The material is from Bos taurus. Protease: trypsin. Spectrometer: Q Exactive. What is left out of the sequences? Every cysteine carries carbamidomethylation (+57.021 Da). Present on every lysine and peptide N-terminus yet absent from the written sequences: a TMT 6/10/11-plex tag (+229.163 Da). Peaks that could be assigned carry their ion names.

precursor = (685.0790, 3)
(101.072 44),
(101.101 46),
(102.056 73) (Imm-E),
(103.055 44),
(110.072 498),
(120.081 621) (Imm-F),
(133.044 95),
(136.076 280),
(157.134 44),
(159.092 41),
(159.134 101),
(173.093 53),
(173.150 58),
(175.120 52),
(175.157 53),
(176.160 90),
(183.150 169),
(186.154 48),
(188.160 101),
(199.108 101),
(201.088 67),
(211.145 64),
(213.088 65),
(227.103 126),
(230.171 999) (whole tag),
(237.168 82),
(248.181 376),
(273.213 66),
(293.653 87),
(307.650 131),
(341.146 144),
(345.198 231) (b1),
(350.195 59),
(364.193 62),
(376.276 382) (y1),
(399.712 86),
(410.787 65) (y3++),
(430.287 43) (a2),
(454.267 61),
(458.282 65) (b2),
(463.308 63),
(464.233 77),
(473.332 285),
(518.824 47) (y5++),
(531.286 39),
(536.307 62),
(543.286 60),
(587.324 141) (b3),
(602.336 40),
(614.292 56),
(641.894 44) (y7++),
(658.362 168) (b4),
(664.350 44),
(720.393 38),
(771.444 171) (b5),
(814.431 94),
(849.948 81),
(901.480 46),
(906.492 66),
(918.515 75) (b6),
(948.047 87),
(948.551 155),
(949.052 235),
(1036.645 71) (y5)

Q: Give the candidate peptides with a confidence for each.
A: DIEALFVSESKK
Assignment confidence: 0.99

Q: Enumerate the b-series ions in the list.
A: b1, b2, b3, b4, b5 and b6.